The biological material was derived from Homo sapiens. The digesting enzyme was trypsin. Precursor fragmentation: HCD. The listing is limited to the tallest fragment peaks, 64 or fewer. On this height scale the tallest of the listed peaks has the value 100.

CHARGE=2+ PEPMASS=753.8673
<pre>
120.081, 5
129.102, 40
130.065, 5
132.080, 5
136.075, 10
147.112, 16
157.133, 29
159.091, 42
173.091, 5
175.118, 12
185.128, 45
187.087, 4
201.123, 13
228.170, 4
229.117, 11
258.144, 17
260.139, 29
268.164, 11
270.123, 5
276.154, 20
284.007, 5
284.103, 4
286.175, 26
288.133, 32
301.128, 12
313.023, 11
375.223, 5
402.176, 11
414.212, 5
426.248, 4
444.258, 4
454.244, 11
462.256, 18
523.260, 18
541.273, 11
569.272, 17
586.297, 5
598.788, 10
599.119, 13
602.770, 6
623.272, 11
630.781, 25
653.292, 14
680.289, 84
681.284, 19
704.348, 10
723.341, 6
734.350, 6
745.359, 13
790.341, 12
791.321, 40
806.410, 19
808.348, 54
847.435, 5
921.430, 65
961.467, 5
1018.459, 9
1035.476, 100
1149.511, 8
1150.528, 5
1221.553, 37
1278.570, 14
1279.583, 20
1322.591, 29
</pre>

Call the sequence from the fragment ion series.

The precursor sits at m/z 753.8673 with charge 2+, so the neutral mass is 1505.720 Da.

y ladder from the C-terminus, baseline water + proton = 19.018:
y1 147.112: +128.094 = K
y2 276.154: +129.042 = E
y3 375.223: +99.069 = V
y4 462.256: +87.033 = S
y ion 808.348: +346.092 = a gap, perhaps C(+57.02) + W
y ion 921.430: +113.082 = L/I
y ion 1035.476: +114.046 = N
y ion 1221.553: +186.077 = W
y ion 1322.591: +101.038 = T
Difference between MH+ and the last y ion: 184.14 = a gap, perhaps A + L/I

b series (read from the N-terminus; start 1.007, a proton):
b2 185.128: +184.121 = a gap, perhaps A + L/I
b3 286.175: +101.047 = T
b5 586.297: +300.122 = a gap, perhaps H + Y, or N + W

So far the sequence reads (184.121 Da)TWNL(346.092 Da)SVEK, with masses in place of the unread parts. Read L as L or I.

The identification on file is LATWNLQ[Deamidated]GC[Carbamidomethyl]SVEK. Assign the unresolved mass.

184.121 = LA (calculated 184.121)
346.092 = Q[Deamidated]GC[Carbamidomethyl] (calculated 346.095)
Calculated mass 1505.718 Da; observed 1505.720 Da.

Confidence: 99%
Annotation: {"129.102": "y1-18", "147.112": "y1", "157.133": "a2", "159.091": "immonium W", "173.091": "internal AT", "185.128": "b2", "201.123": "internal VE-28", "229.117": "internal VE", "258.144": "y2-18", "260.139": "internal TW-28", "268.164": "b3-18", "270.123": "internal TW-18", "276.154": "y2", "286.175": "b3", "288.133": "internal TW", "301.128": "internal WN", "375.223": "y3", "402.176": "internal TWN", "414.212": "internal WNL", "454.244": "b4-18", "462.256": "y4", "569.272": "b5-17", "586.297": "b5", "602.770": "y10-17(2+)", "653.292": "y11-17(2+)", "790.341": "y7-18", "791.321": "y7-17", "808.348": "y7", "921.430": "y8", "1035.476": "y9", "1221.553": "y10", "1322.591": "y11"}